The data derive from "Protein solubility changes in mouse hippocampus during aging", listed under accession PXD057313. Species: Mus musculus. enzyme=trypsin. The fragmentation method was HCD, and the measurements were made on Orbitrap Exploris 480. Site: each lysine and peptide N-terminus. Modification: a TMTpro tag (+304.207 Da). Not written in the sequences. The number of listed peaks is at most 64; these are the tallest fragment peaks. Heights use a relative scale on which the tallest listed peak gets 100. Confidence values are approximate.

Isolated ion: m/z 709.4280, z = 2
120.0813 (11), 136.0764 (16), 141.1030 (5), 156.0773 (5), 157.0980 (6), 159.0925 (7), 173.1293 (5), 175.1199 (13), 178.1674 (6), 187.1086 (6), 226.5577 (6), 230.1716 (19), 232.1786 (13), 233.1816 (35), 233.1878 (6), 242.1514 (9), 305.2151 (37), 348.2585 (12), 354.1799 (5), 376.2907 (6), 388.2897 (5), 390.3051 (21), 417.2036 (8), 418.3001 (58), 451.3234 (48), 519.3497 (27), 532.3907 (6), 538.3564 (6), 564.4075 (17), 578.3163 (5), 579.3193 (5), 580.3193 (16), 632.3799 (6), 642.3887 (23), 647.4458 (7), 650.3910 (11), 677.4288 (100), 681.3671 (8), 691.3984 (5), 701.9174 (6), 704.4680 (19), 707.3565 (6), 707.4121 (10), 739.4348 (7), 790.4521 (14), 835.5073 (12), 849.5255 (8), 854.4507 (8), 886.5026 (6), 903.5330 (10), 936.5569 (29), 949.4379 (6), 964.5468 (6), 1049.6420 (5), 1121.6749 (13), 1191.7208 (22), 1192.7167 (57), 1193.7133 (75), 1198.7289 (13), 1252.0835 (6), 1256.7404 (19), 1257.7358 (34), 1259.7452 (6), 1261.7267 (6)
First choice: LTMGM[Oxidation]LK
P(correct): 0.99
Modified residues: oxidation on M5
Calculated monoisotopic mass: 1416.8330 Da
Precursor error: +6.0 ppm
Cleavages seen: 6 of 6
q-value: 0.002
Observed mass: 1416.841 Da
Order not fixed by the main ion series: none
Peaks accounted for:
305.2151 cleaved tag
390.3051 a1
418.3001 b1
451.3234 y1
519.3497 b2
564.4075 y2
632.3799 b3-H2O
647.4458 y3-CH4SO
650.3910 b3
677.4288 parent-CH4SO^2
704.4680 y4-CH4SO
707.4121 b4
790.4521 b5-CH4SO
835.5073 y5-CH4SO
854.4507 b5
903.5330 b6-CH4SO
936.5569 y6-CH4SO